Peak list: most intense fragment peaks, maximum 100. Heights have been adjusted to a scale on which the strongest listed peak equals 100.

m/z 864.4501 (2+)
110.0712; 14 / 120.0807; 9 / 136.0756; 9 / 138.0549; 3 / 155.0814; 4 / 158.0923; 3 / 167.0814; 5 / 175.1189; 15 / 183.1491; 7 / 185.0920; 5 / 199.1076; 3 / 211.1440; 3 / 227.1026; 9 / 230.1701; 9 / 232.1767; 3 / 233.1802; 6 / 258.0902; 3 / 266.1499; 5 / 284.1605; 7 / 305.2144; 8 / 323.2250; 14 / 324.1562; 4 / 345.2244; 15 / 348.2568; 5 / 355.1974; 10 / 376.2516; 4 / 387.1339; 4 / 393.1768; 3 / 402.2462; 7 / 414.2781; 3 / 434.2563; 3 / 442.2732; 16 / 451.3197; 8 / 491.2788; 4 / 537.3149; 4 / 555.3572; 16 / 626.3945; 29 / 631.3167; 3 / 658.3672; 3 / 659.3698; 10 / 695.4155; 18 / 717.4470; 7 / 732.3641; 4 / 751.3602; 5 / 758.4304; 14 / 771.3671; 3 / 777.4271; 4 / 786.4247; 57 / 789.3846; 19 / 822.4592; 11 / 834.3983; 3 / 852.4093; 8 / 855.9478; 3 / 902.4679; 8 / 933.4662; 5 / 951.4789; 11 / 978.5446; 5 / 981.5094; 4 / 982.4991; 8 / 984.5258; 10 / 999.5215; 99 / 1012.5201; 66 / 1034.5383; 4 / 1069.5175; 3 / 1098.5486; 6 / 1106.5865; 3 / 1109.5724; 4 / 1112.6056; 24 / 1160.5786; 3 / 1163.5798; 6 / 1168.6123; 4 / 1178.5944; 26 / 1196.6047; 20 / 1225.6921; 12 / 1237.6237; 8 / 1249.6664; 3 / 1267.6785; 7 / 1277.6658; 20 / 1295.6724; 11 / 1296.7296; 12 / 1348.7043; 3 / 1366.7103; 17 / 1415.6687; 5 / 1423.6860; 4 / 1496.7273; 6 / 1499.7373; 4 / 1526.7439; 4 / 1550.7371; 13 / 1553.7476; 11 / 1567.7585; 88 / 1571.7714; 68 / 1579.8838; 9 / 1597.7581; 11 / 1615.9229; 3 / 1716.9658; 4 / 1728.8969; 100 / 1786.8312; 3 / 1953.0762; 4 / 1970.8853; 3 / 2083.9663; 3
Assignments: 175.1189 is y1 | 951.4789 is b6 | 120.0807 is immonium F | 852.4093 is b5 | 1237.6237 is y10 | 305.2144 is tag ion | 402.2462 is y3 | 1098.5486 is b7 | 751.3602 is b4 | 933.4662 is b6-H2O | 777.4271 is y6 | 1423.6860 is b10-NH3 | 491.2788 is b2 | 1106.5865 is y9 | 834.3983 is b5-H2O | 158.0923 is y1-NH3
Best candidate: [TMTpro]-GEMETVFVENLR
Estimated confidence: high
Alternative assignments: -
Chemical formula: C69[13C]7H123N17[15N]2O24S | Bonds covered: 8 of 11 | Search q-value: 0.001

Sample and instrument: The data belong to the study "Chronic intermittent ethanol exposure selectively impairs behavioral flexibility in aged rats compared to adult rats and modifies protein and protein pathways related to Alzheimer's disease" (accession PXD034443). In terms of species, the sample is from Rattus norvegicus. Recorded for this sample: material: hippocampus; time: aged (70 weeks old at start); tmt mix: ethanol gavage and water gavage rats; fraction: 17. The sample was digested using trypsin. Mass spectrometer used: Q Exactive HF.